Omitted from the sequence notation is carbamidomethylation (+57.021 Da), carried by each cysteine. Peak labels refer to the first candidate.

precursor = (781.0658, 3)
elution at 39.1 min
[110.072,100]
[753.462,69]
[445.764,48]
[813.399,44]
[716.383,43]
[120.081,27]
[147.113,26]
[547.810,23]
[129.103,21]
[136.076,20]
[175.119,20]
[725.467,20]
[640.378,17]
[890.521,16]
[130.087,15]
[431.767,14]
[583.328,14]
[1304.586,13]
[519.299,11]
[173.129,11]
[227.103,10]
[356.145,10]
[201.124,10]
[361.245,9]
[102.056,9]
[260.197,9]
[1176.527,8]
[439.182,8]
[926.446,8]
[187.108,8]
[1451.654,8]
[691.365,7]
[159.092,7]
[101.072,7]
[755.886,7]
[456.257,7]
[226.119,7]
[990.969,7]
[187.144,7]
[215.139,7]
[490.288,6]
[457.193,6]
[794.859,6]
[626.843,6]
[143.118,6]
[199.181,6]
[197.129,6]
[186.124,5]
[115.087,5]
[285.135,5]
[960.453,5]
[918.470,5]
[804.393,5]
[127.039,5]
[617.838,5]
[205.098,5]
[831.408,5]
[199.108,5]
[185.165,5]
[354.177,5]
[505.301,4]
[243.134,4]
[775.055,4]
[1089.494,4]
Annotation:
| m/z | ion |
|---|---|
| 102.056 | imm E |
| 110.072 | imm H |
| 120.081 | imm F |
| 129.103 | y1-H2O |
| 130.087 | y1-NH3 |
| 147.113 | y1 |
| 187.144 | int. TI-CO |
| 197.129 | int. TI-H2O |
| 199.108 | int. PE-CO |
| 205.098 | int. FG |
| 215.139 | int. TI |
| 227.103 | int. PE |
| 243.134 | int. EI |
| 260.197 | y2 |
| 285.135 | int. HF |
| 356.145 | int. PEE |
| 361.245 | y3 |
| 445.764 | b8++ |
| 456.257 | b4 |
| 457.193 | int. PEET |
| 490.288 | y4 |
| 519.299 | b9++ |
| 547.810 | b10++ |
| 583.328 | b11++ |
| 617.838 | b12-H2O++ |
| 626.843 | b12++ |
| 640.378 | b6 |
| 691.365 | b13++ |
| 716.383 | y6 |
| 725.467 | a7 |
| 753.462 | b7 |
| 755.886 | b14++ |
| 775.055 | p-H2O+++ |
| 794.859 | y14++ |
| 804.393 | b15-H2O++ |
| 813.399 | b15++ |
| 831.408 | y7 |
| 890.521 | b8 |
| 926.446 | b17++ |
| 960.453 | y8 |
| 990.969 | b18++ |
| 1089.494 | y9 |
| 1176.527 | y10 |
| 1304.586 | y12 |
| 1451.654 | y13 |
Call: RLGEIALHFGASQ[Deamidated]EDPEETIK
Confidence: 99%
Modified residues: deamidation on Q13 | Theoretical neutral mass: 2340.1598 Da | Precursor error: +6.7 ppm | Matched intensity: 81% | Cleavages seen: 15 of 20 | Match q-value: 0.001 | Taxon: Saccharomyces cerevisiae | Stretches of unproven order: R1-E4, I5-A6, P16-E17

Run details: Sample conditions: material: painting ground layer (canvas). Digested with trypsin. Fragment spectra were generated by HCD and measured on Q Exactive HF.